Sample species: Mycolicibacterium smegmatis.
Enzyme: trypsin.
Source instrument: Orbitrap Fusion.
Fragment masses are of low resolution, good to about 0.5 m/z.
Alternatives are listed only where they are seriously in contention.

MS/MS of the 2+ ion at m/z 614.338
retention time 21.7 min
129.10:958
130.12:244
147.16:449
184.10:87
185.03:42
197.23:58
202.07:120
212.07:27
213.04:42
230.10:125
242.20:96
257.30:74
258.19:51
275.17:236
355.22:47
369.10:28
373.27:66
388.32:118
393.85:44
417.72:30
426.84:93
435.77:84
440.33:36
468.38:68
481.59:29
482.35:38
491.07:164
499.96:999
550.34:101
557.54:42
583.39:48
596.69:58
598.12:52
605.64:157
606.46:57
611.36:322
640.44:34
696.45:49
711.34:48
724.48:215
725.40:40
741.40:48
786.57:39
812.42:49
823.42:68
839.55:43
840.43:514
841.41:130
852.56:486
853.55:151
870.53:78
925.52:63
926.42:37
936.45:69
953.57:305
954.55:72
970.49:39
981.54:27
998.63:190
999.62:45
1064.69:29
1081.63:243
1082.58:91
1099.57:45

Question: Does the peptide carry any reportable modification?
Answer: The answer is no.

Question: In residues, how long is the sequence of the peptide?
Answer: It has 10 residues.

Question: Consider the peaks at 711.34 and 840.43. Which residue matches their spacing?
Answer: The spacing of 129.09 matches glutamate (E), whose residue mass is 129.04.

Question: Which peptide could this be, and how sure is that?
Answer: NDPDRLEIKK
P(correct): 99%
Other candidates: none in contention

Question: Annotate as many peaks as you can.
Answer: 147.16 y1; 275.17 y2; 388.32 y3; 786.57 y6; 393.85 y6^2+; 998.63 y8; 499.96 y8^2+; 557.54 y9^2+; 230.10 b2; 711.34 b6; 840.43 b7; 953.57 b8; 1081.63 b9; 129.10 y1-18; 257.30 y2-18; 981.54 y8-17; 491.07 y8-18^2+; 212.07 b2-18; 213.04 b2-17; 823.42 b7-17; 936.45 b8-17; 1064.69 b9-17; 202.07 a2; 812.42 a7; 925.52 a8; 605.64 prec-18^2+; 841.41 b7 isotope; 954.55 b8 isotope; 999.62 y8 isotope; 1082.58 b9 isotope

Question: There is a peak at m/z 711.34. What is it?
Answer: Ion b6 is the peak at m/z 711.34: the first 6 residues (NDPDRL), charge 1+.

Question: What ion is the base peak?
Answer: m/z 499.96 is labelled y8^2+, which refers to the last 8 residues (PDRLEIKK), charge 2+.

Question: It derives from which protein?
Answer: Large ribosomal subunit protein bL33A (rpmG1, A0QS39), residues 31 to 40.

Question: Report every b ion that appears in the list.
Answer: b2, b6, b7, b8 and b9.